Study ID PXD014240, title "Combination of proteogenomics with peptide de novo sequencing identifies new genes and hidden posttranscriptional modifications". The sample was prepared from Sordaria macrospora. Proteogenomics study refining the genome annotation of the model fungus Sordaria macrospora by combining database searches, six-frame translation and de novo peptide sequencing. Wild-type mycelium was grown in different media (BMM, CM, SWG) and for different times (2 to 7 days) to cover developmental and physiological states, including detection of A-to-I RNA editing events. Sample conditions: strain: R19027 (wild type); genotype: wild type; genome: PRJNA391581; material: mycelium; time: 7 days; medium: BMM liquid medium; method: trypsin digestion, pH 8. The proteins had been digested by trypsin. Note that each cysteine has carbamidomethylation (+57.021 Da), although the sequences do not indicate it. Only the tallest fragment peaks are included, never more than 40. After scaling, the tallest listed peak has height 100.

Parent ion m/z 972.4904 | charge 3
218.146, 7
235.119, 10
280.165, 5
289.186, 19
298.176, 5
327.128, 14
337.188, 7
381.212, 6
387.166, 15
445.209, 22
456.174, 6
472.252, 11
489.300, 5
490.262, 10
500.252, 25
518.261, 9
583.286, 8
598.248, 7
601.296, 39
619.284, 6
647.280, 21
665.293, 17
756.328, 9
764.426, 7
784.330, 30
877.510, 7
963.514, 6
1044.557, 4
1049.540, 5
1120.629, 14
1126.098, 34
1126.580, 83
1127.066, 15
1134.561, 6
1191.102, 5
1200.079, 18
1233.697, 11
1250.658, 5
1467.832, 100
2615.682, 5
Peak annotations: 1467.83 -> y13, 601.30 -> b6-CH4SO, 500.25 -> b5-H2O, 445.21 -> int. PSLM[+15.9949], 647.28 -> b6-H2O, 289.19 -> y3, 665.29 -> b6, 387.17 -> b4-H2O, 1120.63 -> y10, 327.13 -> int. PGGD, 235.12 -> int. PH, 490.26 -> a5, 518.26 -> b5, 218.15 -> y2, 877.51 -> y8, 764.43 -> y7, 489.30 -> y5, 280.17 -> int. PSL-H2O, 298.18 -> int. PSL
Candidate peptides:
1) YGPSLM[+15.9949]PGGDEAAWPHIKDIFQSIAAK (confidence 90%)
Calculated mass: 2914.4324 Da | Mass error: +5.8 ppm | Intensity explained: 55% | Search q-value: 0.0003 | Species: Sordaria macrospora